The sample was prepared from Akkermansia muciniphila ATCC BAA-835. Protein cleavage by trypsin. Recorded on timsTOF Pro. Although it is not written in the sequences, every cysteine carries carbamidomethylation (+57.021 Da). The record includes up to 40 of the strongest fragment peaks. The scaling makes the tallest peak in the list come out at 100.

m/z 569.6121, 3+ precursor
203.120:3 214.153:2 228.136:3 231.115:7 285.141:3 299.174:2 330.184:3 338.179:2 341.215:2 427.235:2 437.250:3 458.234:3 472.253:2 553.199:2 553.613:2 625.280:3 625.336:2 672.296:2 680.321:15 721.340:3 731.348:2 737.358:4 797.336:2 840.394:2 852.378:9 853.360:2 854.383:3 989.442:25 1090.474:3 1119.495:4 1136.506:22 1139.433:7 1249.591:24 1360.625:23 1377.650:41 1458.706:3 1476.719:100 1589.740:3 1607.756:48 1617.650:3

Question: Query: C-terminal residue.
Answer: Arginine, i.e. R.

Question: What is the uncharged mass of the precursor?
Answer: 1705.814 Da, the result of (m/z minus 1.00728) times 3.

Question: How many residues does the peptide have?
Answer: 14 residues in total.

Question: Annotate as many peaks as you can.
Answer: 338.18 [y2 +YR] | 437.25 [y3 +V] | 737.36 [y6 +GNE] | 852.38 [y7 +D] | 989.44 [y8 +H] | 1136.51 [y9 +F] | 1249.59 [y10 +I] | 1377.65 [y11 +Q] | 1476.72 [y12 +V] | 1607.76 [y13 +M] | 231.12 [b2 +VM] | 330.18 [b3 +V] | 1360.63 [y11-NH3] | 680.32 [y11-H2O^2+] | 1458.71 [y12-H2O] | 1589.74 [y13-H2O] | 203.12 [a2] | 341.22 [VQI internal]

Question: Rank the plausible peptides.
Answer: VMVQIFHDGNEVYR, confident

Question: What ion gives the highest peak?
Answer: Ion y12 is the peak at m/z 1476.719: the last 12 residues (VQIFHDGNEVYR), charge 1+.

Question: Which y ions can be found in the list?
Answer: y2, y3, y6, y7, y8, y9, y10, y11, y12 and y13.

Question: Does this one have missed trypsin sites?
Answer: The peptide contains none.